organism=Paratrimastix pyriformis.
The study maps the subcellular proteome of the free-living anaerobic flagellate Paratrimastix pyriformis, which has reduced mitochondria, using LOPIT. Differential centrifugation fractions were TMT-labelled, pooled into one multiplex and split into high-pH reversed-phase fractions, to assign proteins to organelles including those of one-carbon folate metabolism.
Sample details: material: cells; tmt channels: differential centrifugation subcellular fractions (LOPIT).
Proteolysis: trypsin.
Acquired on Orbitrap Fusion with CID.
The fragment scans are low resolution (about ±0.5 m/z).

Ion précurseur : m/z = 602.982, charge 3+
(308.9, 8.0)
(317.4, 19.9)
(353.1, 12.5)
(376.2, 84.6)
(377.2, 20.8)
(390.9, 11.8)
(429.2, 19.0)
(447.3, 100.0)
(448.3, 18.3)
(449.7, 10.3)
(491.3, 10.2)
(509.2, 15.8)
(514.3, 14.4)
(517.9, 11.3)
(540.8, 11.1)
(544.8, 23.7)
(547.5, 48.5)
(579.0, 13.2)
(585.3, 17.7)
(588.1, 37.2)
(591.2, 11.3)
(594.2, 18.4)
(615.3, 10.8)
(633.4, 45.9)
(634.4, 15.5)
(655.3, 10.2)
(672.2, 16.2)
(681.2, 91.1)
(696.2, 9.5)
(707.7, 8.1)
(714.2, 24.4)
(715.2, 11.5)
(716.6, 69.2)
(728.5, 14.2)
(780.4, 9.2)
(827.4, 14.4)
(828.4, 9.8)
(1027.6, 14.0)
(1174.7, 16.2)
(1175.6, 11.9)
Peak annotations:
376.2  y1
447.3  y2
633.4  y3
317.4  y3^2
780.4  y4
390.9  y4^2
547.5  y7^2
615.3  b6
714.2  b7
827.4  b8
449.7  b9^2
1027.6  b10
514.3  b10^2
588.1  b11^2
716.6  b13^2
579.0  b11-H2O^2
429.2  b4-H2O or y2-H2O
681.2  y10^2 or b12^2
1174.7  b11 or y8-H2O
377.2  y1 iso1
448.3  y2 iso1
634.4  y3 iso1
715.2  b7 iso1
828.4  b8 iso1
Best hit: EADMPAVLAEFWAK[TMT6plex]
Chance of being right: 99%
Modified residues: a TMT 6/10/11-plex tag on K14
Calculated mass: 1805.9225 Da
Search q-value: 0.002
Source protein: DNA helicase (PAPYR_5678, A0ABQ8ULA4)
Location: 1189-1202
Species: Paratrimastix pyriformis